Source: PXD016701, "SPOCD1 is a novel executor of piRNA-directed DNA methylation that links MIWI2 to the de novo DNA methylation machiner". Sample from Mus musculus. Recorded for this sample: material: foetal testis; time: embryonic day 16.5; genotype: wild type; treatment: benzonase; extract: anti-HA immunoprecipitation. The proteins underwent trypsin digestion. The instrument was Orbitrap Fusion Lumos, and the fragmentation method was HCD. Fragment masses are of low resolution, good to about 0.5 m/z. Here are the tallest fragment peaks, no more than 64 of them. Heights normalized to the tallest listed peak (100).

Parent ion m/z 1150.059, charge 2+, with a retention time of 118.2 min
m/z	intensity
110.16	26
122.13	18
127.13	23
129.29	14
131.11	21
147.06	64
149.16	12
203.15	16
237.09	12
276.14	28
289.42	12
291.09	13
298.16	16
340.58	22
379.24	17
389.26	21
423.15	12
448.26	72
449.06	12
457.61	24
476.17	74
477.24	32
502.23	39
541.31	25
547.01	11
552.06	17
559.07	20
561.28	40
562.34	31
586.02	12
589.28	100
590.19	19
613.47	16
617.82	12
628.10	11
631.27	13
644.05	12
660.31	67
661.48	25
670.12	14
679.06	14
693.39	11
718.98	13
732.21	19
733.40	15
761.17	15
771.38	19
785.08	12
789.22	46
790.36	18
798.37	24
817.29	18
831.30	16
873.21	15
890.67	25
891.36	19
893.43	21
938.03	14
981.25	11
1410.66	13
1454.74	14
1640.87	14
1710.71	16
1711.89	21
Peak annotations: 147.06 -> y1 +K | 276.14 -> y2 +E | 389.26 -> y3 +L | 502.23 -> y4 +L | 631.27 -> y5 +E | 1710.71 -> y16 | 476.17 -> b4 | 589.28 -> b5 +L | 660.31 -> b6 +A | 789.22 -> b7 +E | 771.38 -> b7-18 | 448.26 -> a4 | 561.28 -> a5 or b11^2 | 110.16 -> H immonium | 477.24 -> b4 iso1 | 590.19 -> b5 iso1 | 661.48 -> b6 iso1 | 790.36 -> b7 iso1 | 1711.89 -> y16 iso1
Ranking:
1) (pyro)-QVQHLAETGSSMSDLTELLEK (secure)
Modifications: cyclisation to pyroglutamate on the N-terminus
Monoisotopic mass: 2298.1049 Da
Share of listed intensity explained: 50%
Organism: Mus musculus
Residues the ladder does not order: Q1-H4, T8-T16